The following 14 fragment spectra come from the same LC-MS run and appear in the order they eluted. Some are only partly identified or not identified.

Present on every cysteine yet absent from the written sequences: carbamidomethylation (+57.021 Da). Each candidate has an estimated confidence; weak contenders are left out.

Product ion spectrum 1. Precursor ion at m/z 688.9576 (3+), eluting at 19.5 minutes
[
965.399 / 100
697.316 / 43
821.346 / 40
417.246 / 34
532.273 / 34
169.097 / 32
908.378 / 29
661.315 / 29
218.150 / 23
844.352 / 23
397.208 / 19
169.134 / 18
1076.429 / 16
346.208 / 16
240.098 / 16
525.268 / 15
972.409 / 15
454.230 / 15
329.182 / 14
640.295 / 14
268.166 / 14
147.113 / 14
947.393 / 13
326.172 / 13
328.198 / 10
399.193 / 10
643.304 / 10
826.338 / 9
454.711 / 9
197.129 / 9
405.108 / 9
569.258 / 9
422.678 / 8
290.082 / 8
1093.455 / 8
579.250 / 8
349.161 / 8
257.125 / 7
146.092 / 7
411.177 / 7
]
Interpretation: QEPEEEEGNICSRECAK 65%
Peak assignments: 218.150 = y2; 844.352 = b14 2+; 240.098 = b2-H2O; 147.113 = y1; 569.258 = y9 2+

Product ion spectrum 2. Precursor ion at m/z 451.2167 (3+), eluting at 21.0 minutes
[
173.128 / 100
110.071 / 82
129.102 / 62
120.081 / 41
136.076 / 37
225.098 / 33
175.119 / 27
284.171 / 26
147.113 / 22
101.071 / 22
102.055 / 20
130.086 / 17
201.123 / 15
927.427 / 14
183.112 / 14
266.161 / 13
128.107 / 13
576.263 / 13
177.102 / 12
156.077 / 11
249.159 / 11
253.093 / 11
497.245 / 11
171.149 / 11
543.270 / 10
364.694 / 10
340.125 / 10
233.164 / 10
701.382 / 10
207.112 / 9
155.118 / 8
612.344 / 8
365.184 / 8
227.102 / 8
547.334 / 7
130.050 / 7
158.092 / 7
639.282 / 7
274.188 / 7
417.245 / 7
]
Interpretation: TVSHDWDQVHK 80%
Peak assignments: 173.128 = a2; 110.071 = H immonium; 129.102 = y1-H2O; 284.171 = y2; 147.113 = y1; 101.071 = Q immonium; 130.086 = y1-NH3; 201.123 = b2; 927.427 = y7; 183.112 = b2-H2O; 266.161 = y2-H2O; 576.263 = y9 2+; 340.125 = SHD internal

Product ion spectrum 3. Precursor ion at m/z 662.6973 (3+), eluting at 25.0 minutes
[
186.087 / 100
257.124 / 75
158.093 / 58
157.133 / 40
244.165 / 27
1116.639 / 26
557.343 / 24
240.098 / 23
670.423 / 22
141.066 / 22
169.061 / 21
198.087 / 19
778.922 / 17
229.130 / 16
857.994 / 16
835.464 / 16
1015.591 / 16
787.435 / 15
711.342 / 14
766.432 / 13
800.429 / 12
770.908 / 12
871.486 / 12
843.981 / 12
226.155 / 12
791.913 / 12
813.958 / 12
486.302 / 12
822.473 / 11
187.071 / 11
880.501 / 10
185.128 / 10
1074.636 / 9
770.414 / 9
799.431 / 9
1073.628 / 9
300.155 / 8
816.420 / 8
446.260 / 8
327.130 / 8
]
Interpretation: none found

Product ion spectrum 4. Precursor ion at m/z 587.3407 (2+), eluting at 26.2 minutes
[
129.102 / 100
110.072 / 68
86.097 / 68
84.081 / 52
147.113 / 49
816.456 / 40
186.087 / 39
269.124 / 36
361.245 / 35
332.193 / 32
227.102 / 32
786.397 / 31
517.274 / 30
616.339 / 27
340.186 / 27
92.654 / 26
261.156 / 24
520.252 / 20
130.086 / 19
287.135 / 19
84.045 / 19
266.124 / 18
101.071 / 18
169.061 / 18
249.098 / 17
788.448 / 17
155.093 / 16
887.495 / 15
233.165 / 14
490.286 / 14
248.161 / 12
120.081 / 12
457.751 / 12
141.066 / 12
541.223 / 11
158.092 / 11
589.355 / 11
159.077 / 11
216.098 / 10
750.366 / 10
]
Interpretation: no peptide assigned
Several fragments fit a peptide of similar m/z: ANTASLVNAANK (2+), giving 147.113 = y1; 186.087 = b2; 261.156 = y2; 287.135 = b3; 332.193 = y3; 517.274 = y5; 616.339 = y6; 816.456 = y8; 887.495 = y9

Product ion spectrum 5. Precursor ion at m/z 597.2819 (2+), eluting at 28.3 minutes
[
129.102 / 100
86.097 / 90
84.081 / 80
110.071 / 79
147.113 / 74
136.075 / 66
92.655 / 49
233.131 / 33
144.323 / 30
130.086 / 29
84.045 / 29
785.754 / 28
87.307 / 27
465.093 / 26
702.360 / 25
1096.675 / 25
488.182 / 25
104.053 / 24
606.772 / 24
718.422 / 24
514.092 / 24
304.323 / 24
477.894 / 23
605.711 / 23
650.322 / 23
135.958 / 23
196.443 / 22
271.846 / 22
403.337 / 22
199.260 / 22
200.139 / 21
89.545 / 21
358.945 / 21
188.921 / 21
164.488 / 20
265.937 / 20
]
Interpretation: not identified

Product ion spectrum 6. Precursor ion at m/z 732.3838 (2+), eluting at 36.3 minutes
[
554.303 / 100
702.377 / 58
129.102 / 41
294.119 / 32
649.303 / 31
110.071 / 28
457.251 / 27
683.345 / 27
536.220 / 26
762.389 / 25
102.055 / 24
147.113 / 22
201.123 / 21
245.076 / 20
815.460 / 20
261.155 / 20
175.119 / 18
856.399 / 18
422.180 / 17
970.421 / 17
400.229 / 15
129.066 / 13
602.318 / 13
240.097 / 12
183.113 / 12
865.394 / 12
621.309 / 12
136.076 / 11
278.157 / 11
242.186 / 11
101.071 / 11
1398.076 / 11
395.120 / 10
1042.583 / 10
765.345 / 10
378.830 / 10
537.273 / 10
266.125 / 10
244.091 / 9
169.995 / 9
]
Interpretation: no confident match
Several fragments fit a peptide of similar m/z: IKEDYDTVEQDGDEPGPQR (3+), giving 175.119 = y1; 242.186 = b2; 400.229 = y3; 457.251 = y4; 554.303 = y5; 683.345 = y6; 865.394 = b7; 970.421 = y9

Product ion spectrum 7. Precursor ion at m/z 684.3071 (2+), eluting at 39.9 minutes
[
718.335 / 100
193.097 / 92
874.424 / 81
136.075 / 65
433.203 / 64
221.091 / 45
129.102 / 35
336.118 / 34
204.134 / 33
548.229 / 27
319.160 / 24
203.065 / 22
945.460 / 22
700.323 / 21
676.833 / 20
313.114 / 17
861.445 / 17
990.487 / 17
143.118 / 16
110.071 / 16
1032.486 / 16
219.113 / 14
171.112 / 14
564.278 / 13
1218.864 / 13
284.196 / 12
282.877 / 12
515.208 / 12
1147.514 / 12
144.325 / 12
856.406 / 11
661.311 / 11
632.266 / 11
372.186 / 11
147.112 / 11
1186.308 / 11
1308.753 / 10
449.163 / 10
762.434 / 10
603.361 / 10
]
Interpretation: unknown

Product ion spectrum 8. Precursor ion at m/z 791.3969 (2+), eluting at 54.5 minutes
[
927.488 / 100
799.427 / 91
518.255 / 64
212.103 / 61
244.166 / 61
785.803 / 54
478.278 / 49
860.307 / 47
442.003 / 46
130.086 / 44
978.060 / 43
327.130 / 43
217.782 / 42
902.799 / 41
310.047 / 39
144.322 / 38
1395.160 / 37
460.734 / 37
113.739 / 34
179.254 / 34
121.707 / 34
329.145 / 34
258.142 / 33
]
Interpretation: unknown

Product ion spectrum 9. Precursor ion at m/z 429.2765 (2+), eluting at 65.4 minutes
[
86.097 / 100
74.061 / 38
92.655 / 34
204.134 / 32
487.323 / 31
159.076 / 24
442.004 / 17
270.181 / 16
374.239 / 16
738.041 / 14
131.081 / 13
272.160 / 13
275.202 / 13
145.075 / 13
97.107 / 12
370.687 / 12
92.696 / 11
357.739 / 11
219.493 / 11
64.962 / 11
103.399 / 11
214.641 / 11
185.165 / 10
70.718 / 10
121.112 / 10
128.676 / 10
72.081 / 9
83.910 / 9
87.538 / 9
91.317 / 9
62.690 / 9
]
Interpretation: ATVVLNIK 40%
Peak assignments: 86.097 = L/I immonium; 74.061 = T immonium; 487.323 = y4; 374.239 = y3; 272.160 = b3; 72.081 = V immonium

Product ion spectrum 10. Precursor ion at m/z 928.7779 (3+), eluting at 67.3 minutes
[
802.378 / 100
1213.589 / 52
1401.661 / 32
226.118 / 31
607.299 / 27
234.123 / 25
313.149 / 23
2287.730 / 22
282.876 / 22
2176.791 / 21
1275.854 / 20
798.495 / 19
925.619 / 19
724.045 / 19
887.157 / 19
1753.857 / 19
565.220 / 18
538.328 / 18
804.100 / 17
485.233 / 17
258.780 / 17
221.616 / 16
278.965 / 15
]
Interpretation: unidentified

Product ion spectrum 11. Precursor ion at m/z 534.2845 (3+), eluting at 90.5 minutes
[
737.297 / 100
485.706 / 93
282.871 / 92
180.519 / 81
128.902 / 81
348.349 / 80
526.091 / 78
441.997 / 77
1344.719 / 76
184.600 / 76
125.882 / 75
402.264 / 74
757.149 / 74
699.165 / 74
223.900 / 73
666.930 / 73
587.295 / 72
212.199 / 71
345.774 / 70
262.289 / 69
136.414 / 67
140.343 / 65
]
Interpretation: none found

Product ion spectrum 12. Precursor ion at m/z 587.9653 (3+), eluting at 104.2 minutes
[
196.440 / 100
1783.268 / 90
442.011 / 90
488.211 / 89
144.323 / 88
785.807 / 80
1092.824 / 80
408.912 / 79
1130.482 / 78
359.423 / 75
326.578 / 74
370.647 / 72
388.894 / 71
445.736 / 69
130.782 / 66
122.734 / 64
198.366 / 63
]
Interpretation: unassigned

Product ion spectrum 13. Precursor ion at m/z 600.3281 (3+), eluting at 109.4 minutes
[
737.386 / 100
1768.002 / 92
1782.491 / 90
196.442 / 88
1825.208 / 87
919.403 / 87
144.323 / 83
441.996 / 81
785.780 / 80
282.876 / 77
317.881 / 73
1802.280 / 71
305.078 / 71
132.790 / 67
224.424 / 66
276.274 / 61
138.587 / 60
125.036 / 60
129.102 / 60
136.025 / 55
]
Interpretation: no peptide assigned

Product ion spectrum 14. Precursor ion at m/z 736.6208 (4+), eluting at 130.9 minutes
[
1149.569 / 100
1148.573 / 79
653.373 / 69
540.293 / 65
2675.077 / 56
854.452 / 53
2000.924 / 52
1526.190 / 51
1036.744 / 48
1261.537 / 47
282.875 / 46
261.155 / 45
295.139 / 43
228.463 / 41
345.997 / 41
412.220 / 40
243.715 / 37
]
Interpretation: HVVGFLGGSPSQVSEGKEPADFWSALGGK 60%
Peak assignments: 1149.569 = b12-NH3; 1148.573 = y11; 653.373 = b6; 540.293 = b5; 854.452 = b9; 261.155 = y3; 412.220 = PSQV internal

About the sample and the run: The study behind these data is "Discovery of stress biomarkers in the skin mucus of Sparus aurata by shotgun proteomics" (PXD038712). The sample was obtained from Sparus aurata. The sample: material: skin mucus; treatment: hypoxia. Peptides were produced with trypsin as the protease. Instrument for these spectra: Q Exactive.